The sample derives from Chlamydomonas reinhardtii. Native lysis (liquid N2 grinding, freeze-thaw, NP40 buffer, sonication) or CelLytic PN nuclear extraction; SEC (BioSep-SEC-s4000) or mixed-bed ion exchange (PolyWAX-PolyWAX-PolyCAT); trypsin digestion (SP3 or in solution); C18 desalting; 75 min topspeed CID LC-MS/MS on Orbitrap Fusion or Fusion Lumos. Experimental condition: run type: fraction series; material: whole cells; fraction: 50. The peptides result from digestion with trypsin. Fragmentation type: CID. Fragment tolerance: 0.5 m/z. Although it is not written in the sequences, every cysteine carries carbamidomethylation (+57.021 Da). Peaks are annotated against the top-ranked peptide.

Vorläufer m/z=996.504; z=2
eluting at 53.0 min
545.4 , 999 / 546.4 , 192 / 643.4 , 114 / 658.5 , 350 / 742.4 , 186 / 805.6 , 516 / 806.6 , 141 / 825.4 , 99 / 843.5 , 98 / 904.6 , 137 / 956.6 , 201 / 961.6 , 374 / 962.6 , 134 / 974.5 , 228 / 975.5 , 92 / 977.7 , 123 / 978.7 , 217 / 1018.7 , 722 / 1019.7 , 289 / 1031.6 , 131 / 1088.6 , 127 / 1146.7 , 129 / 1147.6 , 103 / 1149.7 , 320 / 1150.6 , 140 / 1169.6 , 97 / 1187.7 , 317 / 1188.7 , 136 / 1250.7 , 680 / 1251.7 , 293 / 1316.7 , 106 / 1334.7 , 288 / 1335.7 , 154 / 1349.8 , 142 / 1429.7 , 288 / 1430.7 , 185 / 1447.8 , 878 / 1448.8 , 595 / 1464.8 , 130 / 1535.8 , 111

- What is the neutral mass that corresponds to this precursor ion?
  1990.993 Da. Working: subtract the proton mass 1.00728 from the m/z, then multiply by 2.

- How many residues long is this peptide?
  A total of 19 residues.

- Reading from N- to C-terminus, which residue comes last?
  K = lysine.

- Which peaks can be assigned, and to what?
  545.4 [y5]; 658.5 [y6]; 805.6 [y7]; 904.6 [y8]; 961.6 [y9]; 1018.7 [y10]; 1149.7 [y11]; 1250.7 [y12]; 1349.8 [y13]; 1464.8 [y14]; 1535.8 [y15]; 643.4 [b6]; 742.4 [b7]; 843.5 [b8]; 974.5 [b9]; 1031.6 [b10]; 1088.6 [b11]; 1187.7 [b12]; 1334.7 [b13]; 1447.8 [b14]; 825.4 [b8-H2O]; 956.6 [b9-H2O]; 1169.6 [b12-H2O]; 1316.7 [b13-H2O]; 1429.7 [b14-H2O]; 546.4 [y5+i]; 806.6 [y7+i]; 962.6 [y9+i]; 975.5 [b9+i]; 1019.7 [y10+i]; 1150.6 [y11+i]; 1188.7 [b12+i]; 1251.7 [y12+i]; 1335.7 [b13+i]; 1430.7 [b14-H2O+i]; 1448.8 [b14+i]

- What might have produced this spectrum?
  VEEVADVTMGGVFLPETAK [almost certain, 99%]

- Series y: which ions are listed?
  y5, y6, y7, y8, y9, y10, y11, y12, y13, y14 and y15.

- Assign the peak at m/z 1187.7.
  The ion b12 gives the peak at m/z 1187.7; it corresponds to the first 12 residues (VEEVADVTMGGV), charge 1+.

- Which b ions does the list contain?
  b6, b7, b8, b9, b10, b11, b12, b13 and b14.